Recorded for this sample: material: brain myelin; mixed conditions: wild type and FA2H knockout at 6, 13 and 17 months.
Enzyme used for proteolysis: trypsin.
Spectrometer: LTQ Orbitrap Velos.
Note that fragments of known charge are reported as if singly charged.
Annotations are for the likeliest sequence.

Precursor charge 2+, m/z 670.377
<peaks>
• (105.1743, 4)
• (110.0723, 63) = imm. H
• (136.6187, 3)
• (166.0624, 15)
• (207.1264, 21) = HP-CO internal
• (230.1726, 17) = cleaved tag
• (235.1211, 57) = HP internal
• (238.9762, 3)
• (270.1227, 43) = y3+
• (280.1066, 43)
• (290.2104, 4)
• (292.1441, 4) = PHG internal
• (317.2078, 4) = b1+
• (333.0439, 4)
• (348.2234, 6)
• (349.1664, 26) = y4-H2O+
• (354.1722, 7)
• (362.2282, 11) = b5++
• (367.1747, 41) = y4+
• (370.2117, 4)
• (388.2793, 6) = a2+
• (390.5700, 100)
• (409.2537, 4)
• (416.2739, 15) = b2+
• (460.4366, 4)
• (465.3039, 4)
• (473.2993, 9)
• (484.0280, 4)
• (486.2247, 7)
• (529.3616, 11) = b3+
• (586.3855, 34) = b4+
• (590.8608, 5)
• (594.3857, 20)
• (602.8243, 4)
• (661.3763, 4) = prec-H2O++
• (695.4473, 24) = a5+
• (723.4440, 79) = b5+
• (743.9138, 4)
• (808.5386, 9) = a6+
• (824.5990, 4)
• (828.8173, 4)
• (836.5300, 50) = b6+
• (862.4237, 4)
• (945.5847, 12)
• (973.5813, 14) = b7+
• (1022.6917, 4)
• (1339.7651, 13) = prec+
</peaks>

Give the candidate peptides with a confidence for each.
(tmt)-SVIGHLHPHGG
Estimated confidence: 99%

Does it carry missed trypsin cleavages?
No.

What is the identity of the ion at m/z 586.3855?
The m/z 586.3855 peak is b4+, meaning the first 4 residues (SVIG), charge 1+.

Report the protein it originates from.
Isocitrate dehydrogenase [NAD] subunit, mitochondrial (Idh3b, Q91VA7), residues 374 to 384.